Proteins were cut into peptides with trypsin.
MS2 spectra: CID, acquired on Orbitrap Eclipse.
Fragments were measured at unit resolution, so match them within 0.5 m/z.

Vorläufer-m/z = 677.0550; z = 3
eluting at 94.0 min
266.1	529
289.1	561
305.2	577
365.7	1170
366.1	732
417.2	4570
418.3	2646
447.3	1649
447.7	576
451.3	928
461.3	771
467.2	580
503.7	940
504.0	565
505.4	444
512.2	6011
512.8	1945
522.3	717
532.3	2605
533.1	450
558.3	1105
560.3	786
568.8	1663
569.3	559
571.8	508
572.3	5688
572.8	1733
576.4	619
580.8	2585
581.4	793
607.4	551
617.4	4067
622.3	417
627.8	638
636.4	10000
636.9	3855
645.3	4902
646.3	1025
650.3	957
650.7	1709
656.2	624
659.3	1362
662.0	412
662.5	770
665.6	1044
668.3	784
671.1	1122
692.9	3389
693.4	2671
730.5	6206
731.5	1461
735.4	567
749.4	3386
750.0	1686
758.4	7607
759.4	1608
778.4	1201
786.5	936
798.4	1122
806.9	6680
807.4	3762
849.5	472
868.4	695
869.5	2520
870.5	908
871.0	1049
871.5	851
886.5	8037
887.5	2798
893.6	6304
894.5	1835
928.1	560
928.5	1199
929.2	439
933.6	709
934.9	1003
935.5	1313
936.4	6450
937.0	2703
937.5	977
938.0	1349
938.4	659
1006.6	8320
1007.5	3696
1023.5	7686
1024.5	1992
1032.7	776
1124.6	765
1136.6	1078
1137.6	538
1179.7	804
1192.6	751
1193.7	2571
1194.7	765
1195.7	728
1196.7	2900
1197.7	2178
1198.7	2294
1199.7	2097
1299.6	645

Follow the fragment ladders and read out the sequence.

Precursor m/z 677.0550, charge 3+, neutral mass 2028.143 Da.

Series: y; read from: C-terminus; start: water plus a proton (19.018):
y2 289.1: +270.1 = a gap that fits N + R (order open)
y3 417.2: +128.1 = Q
y4 532.3: +115.1 = D
y5 645.3: +113.0 = L/I
y6 758.4: +113.1 = L/I
y7 886.5: +128.1 = Q
y8 1023.5: +137.0 = H
y9 1136.6: +113.1 = L/I
y10 1299.6: +163.0 = Y
From the last y ion to the intact peptide (MH+): 729.6 = unidentified residues

Beginning at a proton (1.007), read the b ions from the N-terminus:
b ion 461.3: +460.3 = a gap that fits R, or G + V, after taking off the terminal +304.21 (order open)
b ion 617.4: +156.1 = a gap that fits R, or G + V (order open)
b ion 730.5: +113.1 = L/I
b ion 893.6: +163.1 = Y
b ion 1006.6: +113.0 = L/I

Combined: (460.3 Da)(156.1 Da)LYLHQLLDQ(270.1 Da). These steps give only the mass of each gap. Read L as L or I.

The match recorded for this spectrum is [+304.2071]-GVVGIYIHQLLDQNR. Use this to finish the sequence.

460.3 = [+304.2071]-GV (calculated 460.297)
156.1 = VG (calculated 156.090)
270.1 = NR (calculated 270.144)
The peptide's calculated mass is 2028.144 Da.

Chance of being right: 99%
Fragment matches:
y2	289.1
y3	417.2
b2	461.3
y8++	512.2
y4	532.3
y4 isotope	533.1
y9++	568.8
b8++	572.3
b4	617.4
b9++	636.4
y5	645.3
y5 isotope	646.3
y10++	650.7
parent-H2O+++	671.1
b10++	692.9
b5	730.5
b5 isotope	731.5
y12++	735.4
b11++	749.4
y6	758.4
y6 isotope	759.4
b12++	806.9
y7-H2O	868.4
y7-NH3	869.5
y7-NH3 isotope	870.5
b13++	871.0
y7	886.5
y7 isotope	887.5
b6	893.6
b6 isotope	894.5
b14++	928.5
b7	1006.6
b7 isotope	1007.5
y8	1023.5
y8 isotope	1024.5
y9	1136.6
y9 isotope	1137.6
y10	1299.6